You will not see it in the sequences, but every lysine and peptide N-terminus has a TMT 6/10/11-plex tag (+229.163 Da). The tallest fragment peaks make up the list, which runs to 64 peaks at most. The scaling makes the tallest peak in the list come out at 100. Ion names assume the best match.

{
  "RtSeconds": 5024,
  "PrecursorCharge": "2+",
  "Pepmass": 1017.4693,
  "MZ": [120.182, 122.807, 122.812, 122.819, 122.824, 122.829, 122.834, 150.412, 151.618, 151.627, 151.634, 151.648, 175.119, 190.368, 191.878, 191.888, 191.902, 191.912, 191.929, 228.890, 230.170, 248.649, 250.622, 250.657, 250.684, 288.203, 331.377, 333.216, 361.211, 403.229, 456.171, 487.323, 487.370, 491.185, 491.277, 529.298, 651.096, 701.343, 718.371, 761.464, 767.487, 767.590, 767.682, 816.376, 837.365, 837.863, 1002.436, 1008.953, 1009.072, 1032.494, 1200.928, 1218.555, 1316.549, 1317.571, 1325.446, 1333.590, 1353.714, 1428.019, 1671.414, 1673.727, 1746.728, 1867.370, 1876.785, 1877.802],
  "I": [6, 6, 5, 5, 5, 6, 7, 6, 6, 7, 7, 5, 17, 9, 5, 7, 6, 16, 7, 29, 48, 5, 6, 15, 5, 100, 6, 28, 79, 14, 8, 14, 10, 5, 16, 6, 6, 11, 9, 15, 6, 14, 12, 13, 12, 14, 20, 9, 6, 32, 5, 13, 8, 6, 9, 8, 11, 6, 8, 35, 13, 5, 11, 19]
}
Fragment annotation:
175.12  y1
230.17  cleaved tag
288.20  y2
333.22  a1
361.21  b1
403.23  y3
456.17  internal PAGDD
529.30  b3
701.34  b5
718.37  y6
816.38  b6
837.37  y17 2+
837.86  y17 2+ iso1
1002.44  b8
1008.95  parent-NH3 2+
1032.49  y10
1218.56  y12
1316.55  b12
1333.59  y13
1673.73  y17
1746.73  b16
Assignment: MPAGDDADAGGEVTDDIR
Est. probability: 0.99
Not ruled out: none
PTMs: only the fixed ones | Formula: C79[13C]4H133N22[15N]O34S | Calculated monoisotopic mass: 2032.9211 Da | Error: +1.5 ppm | Bond coverage: 9 of 17 | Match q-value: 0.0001 | Measured neutral mass: 2032.924 Da | Residues the ladder does not order: P2-A3, G4-D5, A7-D8, A9-E12, V13-D15

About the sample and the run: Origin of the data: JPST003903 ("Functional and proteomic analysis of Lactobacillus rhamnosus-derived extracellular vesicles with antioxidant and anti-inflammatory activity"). Taxonomy: Lacticaseibacillus rhamnosus. The study compares the proteomes of naturally secreted extracellular vesicles (EVs) and artificially generated cell-derived vesicles (CDVs) from a water kefir isolate of Lactobacillus rhamnosus. The vesicle types were also compared in antioxidant and anti-inflammatory cell assays. Six samples were TMT 6-plex labelled and pooled into one LC-MS/MS run. Conditions of this sample: strain: BS-Pro-8 (KCTC 15876BP); material: bacterial vesicles (extracellular vesicles and cell-derived vesicles, pooled); method: TMT 6-plex, nano-LC C18, Orbitrap Exploris 480; tmt channels: extracellular vesicles and cell-derived vesicles. The proteins were cleaved with trypsin. Fragmentation = HCD.